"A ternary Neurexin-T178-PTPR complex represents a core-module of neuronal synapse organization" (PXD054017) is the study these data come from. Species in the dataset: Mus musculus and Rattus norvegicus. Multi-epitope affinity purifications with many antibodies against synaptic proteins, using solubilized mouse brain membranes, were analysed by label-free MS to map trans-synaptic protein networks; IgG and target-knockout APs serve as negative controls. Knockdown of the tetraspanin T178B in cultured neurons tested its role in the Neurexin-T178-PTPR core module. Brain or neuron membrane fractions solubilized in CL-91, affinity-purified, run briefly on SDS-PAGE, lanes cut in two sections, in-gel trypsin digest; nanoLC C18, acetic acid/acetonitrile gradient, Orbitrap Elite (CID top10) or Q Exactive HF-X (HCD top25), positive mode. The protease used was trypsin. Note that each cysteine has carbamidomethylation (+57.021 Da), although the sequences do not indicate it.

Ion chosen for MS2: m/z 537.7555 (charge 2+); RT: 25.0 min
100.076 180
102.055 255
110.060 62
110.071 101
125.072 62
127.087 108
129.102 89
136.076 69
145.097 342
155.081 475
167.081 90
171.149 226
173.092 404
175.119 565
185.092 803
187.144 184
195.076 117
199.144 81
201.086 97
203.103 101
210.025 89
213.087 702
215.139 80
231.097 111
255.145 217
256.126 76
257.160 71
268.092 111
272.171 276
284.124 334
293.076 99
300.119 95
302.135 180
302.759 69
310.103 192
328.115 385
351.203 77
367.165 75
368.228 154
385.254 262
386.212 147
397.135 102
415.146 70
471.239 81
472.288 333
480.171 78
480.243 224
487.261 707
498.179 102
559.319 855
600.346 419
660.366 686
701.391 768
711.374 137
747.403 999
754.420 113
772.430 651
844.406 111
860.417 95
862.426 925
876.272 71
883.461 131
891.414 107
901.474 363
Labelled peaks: 175.12 y1 +R | 385.25 y3 +PI | 472.29 y4 +S | 559.32 y5 +S | 660.37 y6 +T | 747.40 y7 +S | 862.43 y8 +D | 480.24 y9++ +P | 213.09 b2 +DP | 328.12 b3 +D | 415.15 b4 +S | 368.23 y3-NH3 | 471.24 y9-H2O++ | 195.08 b2-H2O | 310.10 b3-H2O | 397.14 b4-H2O | 498.18 b5-H2O | 185.09 a2 | 300.12 a3
Hits:
* DPDSTSSPIR, firm
Modifications: none
Monoisotopic mass: 1073.4989 Da
Mass error: -2.3 ppm
Explained intensity: 47%
Cleavages seen: 8 of 9
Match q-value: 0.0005
Observed mass: 1073.496 Da